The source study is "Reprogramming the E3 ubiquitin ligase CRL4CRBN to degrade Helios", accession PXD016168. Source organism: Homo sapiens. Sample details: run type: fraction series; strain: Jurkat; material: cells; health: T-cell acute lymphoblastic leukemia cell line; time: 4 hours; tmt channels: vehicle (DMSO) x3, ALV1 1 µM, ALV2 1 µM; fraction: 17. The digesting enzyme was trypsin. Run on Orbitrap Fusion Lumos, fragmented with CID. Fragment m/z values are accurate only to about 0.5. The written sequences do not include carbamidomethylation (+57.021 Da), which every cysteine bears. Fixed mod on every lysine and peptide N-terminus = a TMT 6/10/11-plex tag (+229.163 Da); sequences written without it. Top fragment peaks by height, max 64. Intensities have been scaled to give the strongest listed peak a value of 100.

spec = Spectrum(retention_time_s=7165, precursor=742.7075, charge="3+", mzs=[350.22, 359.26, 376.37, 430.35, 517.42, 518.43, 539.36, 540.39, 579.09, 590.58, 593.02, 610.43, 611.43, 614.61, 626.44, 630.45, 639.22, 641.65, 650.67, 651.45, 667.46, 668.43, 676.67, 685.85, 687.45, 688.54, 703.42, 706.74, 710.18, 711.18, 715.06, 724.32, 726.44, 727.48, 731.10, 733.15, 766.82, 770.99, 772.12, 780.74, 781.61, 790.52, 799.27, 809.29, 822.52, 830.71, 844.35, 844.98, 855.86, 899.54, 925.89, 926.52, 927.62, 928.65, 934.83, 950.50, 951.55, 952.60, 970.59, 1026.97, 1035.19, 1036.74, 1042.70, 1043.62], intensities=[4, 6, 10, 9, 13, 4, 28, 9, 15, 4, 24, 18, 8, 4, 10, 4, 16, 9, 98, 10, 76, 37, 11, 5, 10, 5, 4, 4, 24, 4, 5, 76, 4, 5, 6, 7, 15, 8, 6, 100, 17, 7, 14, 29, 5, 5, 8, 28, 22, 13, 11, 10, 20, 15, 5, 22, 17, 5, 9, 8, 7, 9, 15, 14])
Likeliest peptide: EWGTSCPHDFLGAYK
Estimated probability: 99%
Also possible: -
Modifications: only the fixed ones
Share of listed intensity explained: 58%
Cleavages seen: 12 of 14
Protein match: Uncharacterized protein C1orf50 (C1orf50, Q9BV19)
Observed mass: 2225.101 Da
Order not fixed by the main ion series: W2-T4
Assignments: 359.26 (b(1)) | 376.37 (y(1)) | 517.42 (a(2)) | 539.36 (y(2)) | 540.39 (y(2) iso1) | 590.58 (y(8)^2+) | 593.02 (b(8)^2+) | 610.43 (y(3)) | 611.43 (y(3) iso1) | 639.22 (y(9)^2+) | 650.67 (b(9)^2+) | 667.46 (y(4)) | 668.43 (y(4) iso1) | 703.42 (b(4)) | 724.32 (b(10)^2+) | 780.74 (b(11)^2+ or y(5)) | 790.52 (b(5)) | 927.62 (y(6)) | 928.65 (y(6) iso1) | 950.50 (b(6)) | 1042.70 (y(7))